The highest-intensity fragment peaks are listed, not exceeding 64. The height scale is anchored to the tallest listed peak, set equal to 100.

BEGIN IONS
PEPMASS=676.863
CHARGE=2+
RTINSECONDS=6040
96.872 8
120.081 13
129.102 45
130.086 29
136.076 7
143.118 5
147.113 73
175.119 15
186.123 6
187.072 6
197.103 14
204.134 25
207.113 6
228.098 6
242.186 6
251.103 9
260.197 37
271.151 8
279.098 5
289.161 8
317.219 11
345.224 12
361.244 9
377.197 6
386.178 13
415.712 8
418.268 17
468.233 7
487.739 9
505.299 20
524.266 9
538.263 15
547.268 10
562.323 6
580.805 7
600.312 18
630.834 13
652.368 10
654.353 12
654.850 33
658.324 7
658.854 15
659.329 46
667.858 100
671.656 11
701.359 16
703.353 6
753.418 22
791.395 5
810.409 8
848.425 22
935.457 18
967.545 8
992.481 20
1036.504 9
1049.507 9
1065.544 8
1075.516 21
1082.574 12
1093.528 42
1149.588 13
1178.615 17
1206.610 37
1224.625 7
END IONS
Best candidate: [Carbamidomethyl]-GRDTITFSGTLK (prob. 60%)
Interpreted peaks: 147.113 -> y1, 260.197 -> y2, 361.244 -> y3, 418.268 -> y4, 505.299 -> y5, 652.368 -> y6, 753.418 -> y7, 967.545 -> y9, 1082.574 -> y10, 271.151 -> b2, 386.178 -> b3, 600.312 -> b5, 701.359 -> b6, 848.425 -> b7, 935.457 -> b8, 468.233 -> b8++, 992.481 -> b9, 1093.528 -> b10, 547.268 -> b10++, 1206.610 -> b11, 129.102 -> y1-H2O, 130.086 -> y1-NH3, 242.186 -> y2-H2O, 1065.544 -> y10-NH3, 415.712 -> b7-H2O++, 487.739 -> b9-H2O++, 1075.516 -> b10-H2O, 538.263 -> b10-H2O++, 1178.615 -> a11, 667.858 -> parent-H2O++, 120.081 -> immonium F

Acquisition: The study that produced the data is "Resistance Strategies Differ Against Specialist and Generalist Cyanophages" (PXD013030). Sample conditions: organism: Synechococcus; treatment: cyanophage infection. The sample was digested using trypsin. Spectra were acquired by HCD fragmentation; the instrument was Q Exactive.